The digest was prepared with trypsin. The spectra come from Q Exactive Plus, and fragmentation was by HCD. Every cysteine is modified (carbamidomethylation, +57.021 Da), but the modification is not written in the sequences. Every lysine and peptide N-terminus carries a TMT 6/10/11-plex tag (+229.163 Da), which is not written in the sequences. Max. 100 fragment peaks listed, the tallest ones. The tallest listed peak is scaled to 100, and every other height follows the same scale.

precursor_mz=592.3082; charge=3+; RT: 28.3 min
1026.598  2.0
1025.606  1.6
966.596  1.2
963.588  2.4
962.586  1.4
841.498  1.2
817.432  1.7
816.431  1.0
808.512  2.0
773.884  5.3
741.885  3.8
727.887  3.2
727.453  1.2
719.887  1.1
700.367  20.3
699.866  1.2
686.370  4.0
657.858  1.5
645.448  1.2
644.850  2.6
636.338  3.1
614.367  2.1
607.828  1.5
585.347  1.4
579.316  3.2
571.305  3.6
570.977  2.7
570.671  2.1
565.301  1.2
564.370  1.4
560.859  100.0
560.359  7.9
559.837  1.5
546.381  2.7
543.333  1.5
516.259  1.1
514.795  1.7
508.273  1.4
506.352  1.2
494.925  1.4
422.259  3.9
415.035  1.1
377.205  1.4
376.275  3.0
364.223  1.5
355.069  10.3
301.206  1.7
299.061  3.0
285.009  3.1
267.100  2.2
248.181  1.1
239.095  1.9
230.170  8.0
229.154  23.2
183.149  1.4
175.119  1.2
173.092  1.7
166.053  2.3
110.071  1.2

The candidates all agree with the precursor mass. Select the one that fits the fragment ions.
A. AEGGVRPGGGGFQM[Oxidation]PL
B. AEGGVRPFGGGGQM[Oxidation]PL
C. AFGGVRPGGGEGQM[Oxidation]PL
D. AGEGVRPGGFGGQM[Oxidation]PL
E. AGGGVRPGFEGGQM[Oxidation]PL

Option E.

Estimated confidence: very strong, 99%
Fragment annotation:
  229.154 y2
  230.170 tag ion
  301.206 b1
  364.223 b6 2+
  514.795 b9 2+
  570.977 p-CH4SO 3+
  579.316 b10 2+
  607.828 b11 2+
  636.338 b12 2+
  700.367 b13 2+
  773.884 b14 2+